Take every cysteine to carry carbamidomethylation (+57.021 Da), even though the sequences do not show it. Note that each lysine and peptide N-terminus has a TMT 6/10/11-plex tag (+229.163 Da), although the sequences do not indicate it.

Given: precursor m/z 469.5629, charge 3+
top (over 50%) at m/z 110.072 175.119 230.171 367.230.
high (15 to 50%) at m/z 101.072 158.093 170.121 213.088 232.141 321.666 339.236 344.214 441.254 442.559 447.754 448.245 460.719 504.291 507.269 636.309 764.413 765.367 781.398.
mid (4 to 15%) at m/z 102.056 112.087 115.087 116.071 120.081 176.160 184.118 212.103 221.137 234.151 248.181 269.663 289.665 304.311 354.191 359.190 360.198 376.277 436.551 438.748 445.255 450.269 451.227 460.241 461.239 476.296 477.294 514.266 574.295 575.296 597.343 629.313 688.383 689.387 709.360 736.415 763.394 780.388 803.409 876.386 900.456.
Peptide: HM[Oxidation]QEEFQGR 99%
Modified residues: oxidation on M2
Calculated monoisotopic mass: 1405.6611 Da
Precursor mass error: +4.1 ppm
Backbone bonds with an ion: 8 of 8
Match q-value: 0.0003
Precursor neutral mass: 1405.667 Da
Assignments: 101.072 (immonium Q), 102.056 (immonium E), 110.072 (immonium H), 112.087 (immonium R-NH3), 120.081 (immonium F), 158.093 (y1-NH3), 175.119 (y1), 184.118 (b1^2), 230.171 (whole tag), 232.141 (y2), 321.666 (b3^2), 339.236 (a1), 360.198 (y3), 367.230 (b1), 450.269 (b2-CH4SO), 507.269 (y4), 514.266 (b2), 636.309 (y5), 876.386 (y7-NH3)

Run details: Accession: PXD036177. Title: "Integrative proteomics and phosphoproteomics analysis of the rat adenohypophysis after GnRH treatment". Source species: Rattus norvegicus. Sample details: material: adenohypophysis; multiplexed conditions: negative control and GnRH (gonadorelin) treated. enzyme=trypsin. Measured on Q Exactive HF (HCD).